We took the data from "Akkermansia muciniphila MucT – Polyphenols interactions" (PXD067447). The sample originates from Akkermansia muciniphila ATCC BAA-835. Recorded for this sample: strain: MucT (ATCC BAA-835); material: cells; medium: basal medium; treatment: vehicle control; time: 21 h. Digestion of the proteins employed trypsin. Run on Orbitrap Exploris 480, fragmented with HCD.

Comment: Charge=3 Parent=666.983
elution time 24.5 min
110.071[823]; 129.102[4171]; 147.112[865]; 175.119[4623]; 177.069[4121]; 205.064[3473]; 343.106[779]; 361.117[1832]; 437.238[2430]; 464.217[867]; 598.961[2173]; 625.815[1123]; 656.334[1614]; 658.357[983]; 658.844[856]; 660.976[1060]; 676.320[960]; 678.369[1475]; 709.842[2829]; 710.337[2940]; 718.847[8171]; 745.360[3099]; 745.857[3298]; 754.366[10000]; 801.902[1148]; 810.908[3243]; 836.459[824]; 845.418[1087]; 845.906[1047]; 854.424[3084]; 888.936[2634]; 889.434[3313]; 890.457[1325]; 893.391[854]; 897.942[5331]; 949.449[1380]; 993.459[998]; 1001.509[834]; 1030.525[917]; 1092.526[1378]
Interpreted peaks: y1+ = 175.119, y7++ = 437.238, y10++ = 625.815, y12++ = 718.847, y13++ = 754.366, y14++ = 810.908, y15++ = 854.424, y16++ = 897.942, y16+++ = 598.961, y17++ = 949.449, b2+ = 205.064, y12-H2O++ = 709.842, y12-NH3++ = 710.337, y13-H2O++ = 745.360, y13-NH3++ = 745.857, y14-H2O++ = 801.902, y15-H2O++ = 845.418, y15-NH3++ = 845.906, y16-H2O++ = 888.936, y16-NH3++ = 889.434, b4-H2O+ = 361.117, a2+ = 177.069, prec-H2O+++ = 660.976
Candidates:
* TCSSLAGEVYDRAEEGRR: 0.99
Mods: none; Molecular formula: C80H131N27O31S; Monoisotopic mass: 1997.9225 Da; Explained intensity: 78%; From protein: Glycosyl transferase family 51 (Amuc_1241, B2URI1); Taxon: Akkermansia muciniphila; Order not fixed by the main ion series: G7-E8, V9-D11, R12-R17